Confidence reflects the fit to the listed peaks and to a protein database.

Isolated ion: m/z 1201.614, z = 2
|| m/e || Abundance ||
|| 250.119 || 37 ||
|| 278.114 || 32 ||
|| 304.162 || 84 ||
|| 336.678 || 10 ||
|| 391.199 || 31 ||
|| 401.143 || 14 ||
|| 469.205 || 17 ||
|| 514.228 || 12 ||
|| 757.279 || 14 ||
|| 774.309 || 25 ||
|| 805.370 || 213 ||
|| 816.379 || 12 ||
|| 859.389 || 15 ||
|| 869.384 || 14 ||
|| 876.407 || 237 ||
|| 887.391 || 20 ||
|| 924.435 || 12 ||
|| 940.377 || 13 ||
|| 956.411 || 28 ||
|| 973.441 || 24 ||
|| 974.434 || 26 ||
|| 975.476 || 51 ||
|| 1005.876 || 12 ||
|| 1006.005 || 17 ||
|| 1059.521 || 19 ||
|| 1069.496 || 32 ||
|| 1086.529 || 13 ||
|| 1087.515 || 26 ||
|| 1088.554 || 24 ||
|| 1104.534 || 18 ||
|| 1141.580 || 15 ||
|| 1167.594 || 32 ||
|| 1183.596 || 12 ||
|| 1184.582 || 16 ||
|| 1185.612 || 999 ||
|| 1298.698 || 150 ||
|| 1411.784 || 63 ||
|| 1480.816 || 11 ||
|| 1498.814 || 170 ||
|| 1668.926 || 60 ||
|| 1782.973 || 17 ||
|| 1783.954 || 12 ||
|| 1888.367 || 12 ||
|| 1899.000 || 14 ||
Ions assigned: a2 (250.12), b2 (278.11), y2 (304.16), b3 (391.20), NDNG internal (401.14), b7-NH3 (774.31), y7 (805.37), y8 (876.41), b8-NH3 (887.39), b9-H2O (973.44), y9 (975.48), b10-H2O (1086.53), b10-NH3 (1087.52), y10 (1088.55), b10 (1104.53), y11-H2O (1167.59), y11 (1185.61), y12 (1298.70), y13 (1411.78), y14-H2O (1480.82), y14 (1498.81), y16 (1668.93), y17 (1782.97)
Proposed peptide: NYINDNGLSLIPLVAPSTTDER
Reliability: 99%
Other contenders: none
Calculated mass: 2401.2125 Da; Explained intensity: 88%; Backbone bonds with an ion: 13 of 21; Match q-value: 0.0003; Organism: Saccharomyces cerevisiae; Precursor neutral mass: 2401.213 Da

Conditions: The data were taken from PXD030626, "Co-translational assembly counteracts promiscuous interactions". The sample comes from Saccharomyces cerevisiae. Conditions of this sample: material: affinity pull-down eluate. Protease used: trypsin. Measurements were performed with Orbitrap Fusion Lumos as the instrument. Note that fragments of known charge are reported as if singly charged.